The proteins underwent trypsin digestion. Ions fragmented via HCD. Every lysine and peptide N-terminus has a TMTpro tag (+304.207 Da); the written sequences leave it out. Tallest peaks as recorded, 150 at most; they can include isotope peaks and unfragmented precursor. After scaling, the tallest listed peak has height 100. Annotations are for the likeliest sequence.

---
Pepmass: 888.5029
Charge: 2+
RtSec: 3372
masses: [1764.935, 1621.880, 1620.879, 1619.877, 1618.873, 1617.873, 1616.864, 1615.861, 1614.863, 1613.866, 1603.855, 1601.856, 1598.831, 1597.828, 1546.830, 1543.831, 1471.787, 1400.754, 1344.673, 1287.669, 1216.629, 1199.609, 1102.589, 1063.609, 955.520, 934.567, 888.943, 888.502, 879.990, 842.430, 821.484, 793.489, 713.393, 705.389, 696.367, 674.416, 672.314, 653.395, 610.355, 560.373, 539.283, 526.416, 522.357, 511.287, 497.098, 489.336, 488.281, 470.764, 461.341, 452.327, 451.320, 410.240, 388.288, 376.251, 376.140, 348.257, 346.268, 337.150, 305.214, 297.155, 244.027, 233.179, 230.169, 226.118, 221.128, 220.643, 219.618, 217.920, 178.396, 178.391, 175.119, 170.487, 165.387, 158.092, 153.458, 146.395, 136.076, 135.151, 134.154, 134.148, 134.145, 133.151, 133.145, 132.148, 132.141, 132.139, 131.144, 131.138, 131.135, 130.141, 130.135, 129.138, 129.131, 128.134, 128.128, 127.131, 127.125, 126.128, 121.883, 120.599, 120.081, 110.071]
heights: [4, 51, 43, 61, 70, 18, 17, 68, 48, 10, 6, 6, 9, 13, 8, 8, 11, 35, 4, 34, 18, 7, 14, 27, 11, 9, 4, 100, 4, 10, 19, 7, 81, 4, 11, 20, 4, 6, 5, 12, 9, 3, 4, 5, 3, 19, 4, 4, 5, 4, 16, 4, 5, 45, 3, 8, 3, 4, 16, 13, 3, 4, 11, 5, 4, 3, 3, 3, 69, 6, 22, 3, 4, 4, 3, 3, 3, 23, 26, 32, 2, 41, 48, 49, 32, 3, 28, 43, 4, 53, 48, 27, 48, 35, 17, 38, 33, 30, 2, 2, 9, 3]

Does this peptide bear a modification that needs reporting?
No.

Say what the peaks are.
ion	m/z
y1	175.119
y4	488.281
y6	713.393
y7	842.430
y8	955.520
y9	1102.589
y10	1216.629
y11	1287.669
y12	1400.754
b1	376.251
b2	489.336
b3	560.373
b4	674.416
b5	821.484
b6	934.567
b7	1063.609
y1-NH3	158.092
y6-NH3	696.367
y10-NH3	1199.609
a1	348.257
a2	461.341
a5	793.489
prec-NH3 2+	879.990
prec 2+	888.502
int. PQ	226.118
int. PQA	297.155
int. PQAL	410.240
int. PQALE	539.283
immonium F	120.081
intact tag	305.214
reporter	126.128
reporter	127.125
reporter	127.131
reporter	128.128
reporter	128.134
reporter	129.131
reporter	129.138
reporter	130.135
reporter	130.141
reporter	131.135
reporter	131.138
reporter	131.144
reporter	132.139
reporter	132.141
reporter	132.148
reporter	133.145
reporter	133.151
reporter	134.145
reporter	134.148
reporter	134.154
reporter	135.151

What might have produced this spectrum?
AIANFLEPQALER
Confidence: confident

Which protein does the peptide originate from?
Uncharacterized protein YMR074C (YMR074C, Q04773), residues 45 to 57.

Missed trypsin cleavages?
None present.